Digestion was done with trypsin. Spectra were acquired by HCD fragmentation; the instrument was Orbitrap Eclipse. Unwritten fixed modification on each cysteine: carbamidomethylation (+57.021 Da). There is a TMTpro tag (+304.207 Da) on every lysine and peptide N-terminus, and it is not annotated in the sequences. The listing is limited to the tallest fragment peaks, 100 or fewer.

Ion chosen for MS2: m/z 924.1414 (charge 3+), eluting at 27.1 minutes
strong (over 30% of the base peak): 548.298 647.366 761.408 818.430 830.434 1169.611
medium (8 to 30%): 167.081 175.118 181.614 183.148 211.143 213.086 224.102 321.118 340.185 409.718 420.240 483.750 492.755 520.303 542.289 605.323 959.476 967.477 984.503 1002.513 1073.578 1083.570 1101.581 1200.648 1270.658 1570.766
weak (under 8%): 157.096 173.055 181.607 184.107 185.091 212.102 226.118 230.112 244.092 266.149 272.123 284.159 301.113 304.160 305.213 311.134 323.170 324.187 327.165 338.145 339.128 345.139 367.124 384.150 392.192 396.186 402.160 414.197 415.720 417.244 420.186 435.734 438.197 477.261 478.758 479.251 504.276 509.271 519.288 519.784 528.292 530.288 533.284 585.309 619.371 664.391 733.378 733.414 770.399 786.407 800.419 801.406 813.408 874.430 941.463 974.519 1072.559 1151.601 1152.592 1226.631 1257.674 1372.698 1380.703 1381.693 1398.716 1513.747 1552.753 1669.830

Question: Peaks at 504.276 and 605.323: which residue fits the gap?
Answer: Between the peaks lies a gap of 101.047, matching threonine (T), for which the residue mass is 101.048.

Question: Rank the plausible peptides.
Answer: DGAVNGPSVVGDQTPIEPQTSIER (almost certain)

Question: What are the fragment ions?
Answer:
157.096  internal VG
167.081  internal PS-H2O
173.055  internal GD
175.118  y1
183.148  internal PI-CO
185.091  internal PS
211.143  internal PI
212.102  internal QT-H2O
226.118  internal PQ
230.112  internal QT
244.092  internal DQ
266.149  internal PSV-H2O
272.123  internal VGD
284.159  internal PSV
301.113  internal GDQ
304.160  y2
305.213  cleaved tag
327.165  internal QTP
340.185  internal PIE
345.139  internal DQT
402.160  internal GDQT
414.197  internal PQTS
415.720  y7++
417.244  y3
420.240  b1
477.261  b2
504.276  y4
520.303  a3
530.288  b3-H2O
548.298  b3
585.309  y10++
605.323  y5
619.371  a4
647.366  b4
733.378  y6
733.414  a5
761.408  b5
800.419  b6-H2O
801.406  b6-NH3
813.408  y7-NH3
818.430  b6
830.434  y7
941.463  y8-H2O
959.476  y8
974.519  a8
984.503  b8-H2O
1002.513  b8
1072.559  y9
1083.570  b9-H2O
1101.581  b9
1151.601  y10-H2O
1152.592  y10-NH3
1169.611  y10
1200.648  b10
1257.674  b11
1270.658  y11
1372.698  b12
1380.703  y12-H2O
1381.693  y12-NH3
1398.716  y12
1513.747  y13
1552.753  y14-H2O
1570.766  y14
1669.830  y15

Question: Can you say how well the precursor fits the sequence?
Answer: Theoretical m/z 924.1441; mass error -3.0 ppm.

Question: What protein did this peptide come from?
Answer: Nuclear autoantigenic sperm protein (NASP, P49321), residues 377 to 400.

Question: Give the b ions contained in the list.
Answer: b1, b2, b3, b4, b5, b6, b8, b9, b10, b11 and b12.